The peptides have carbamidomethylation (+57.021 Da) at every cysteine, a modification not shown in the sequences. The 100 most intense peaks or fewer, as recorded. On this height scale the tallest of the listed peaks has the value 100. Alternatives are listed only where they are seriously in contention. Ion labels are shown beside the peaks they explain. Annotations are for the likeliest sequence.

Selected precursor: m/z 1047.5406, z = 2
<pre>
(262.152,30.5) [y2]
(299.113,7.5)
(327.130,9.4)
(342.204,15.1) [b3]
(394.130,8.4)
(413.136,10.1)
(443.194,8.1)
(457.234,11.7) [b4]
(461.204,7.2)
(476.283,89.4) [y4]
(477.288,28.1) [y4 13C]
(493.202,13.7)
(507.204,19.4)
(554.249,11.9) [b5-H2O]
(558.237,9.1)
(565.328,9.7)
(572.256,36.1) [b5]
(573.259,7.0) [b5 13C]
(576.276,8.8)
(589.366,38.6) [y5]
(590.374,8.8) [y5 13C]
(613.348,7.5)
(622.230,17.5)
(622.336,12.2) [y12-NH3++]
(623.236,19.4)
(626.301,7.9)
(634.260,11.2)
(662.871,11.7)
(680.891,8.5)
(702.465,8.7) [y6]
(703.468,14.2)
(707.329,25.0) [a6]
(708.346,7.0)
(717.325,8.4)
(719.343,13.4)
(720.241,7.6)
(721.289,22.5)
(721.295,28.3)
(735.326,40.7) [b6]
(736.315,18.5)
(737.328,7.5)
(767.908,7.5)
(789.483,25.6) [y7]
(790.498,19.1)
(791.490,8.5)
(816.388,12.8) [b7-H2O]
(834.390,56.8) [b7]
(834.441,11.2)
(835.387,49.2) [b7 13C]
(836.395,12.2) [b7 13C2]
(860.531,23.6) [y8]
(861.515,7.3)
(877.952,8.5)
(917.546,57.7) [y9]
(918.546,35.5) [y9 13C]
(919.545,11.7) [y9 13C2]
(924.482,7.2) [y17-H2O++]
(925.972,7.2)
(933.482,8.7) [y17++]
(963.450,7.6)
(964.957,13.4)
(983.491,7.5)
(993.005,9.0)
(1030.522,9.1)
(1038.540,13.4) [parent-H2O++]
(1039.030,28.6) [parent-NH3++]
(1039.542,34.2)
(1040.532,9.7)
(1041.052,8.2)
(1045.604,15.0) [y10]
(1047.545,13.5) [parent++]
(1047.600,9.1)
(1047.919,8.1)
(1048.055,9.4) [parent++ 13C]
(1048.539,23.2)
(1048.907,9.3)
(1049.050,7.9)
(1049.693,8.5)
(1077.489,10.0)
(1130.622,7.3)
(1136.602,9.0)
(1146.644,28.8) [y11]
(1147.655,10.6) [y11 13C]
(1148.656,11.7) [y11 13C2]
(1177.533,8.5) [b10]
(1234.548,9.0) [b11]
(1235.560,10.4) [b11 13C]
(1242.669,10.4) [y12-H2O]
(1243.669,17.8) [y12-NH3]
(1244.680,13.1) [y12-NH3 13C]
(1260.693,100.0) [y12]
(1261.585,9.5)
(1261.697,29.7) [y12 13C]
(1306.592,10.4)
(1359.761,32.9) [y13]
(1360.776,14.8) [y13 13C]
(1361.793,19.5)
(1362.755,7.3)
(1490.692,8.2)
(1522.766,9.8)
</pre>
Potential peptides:
1. DLLDDYVNTQGASLLTLSR, probability 99%
Mods: none; Formula: C90H148N24O33; Precursor mass error: +1.2 ppm; Matched intensity: 62%; Source protein: Plasminogen (JEQ12_018991, A0A836D3E0); Taxon: Ovis aries; Measured neutral mass: 2093.067 Da; Residues the ladder does not order: D1-L2, T16-L17, S18-R19

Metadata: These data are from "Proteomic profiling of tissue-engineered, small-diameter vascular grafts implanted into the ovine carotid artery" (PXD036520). The biological source of the sample is Ovis aries. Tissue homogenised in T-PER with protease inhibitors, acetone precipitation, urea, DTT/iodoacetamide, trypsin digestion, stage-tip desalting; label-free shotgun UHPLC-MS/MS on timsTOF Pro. Digestion enzyme: trypsin. Measurements were performed with timsTOF Pro as the instrument.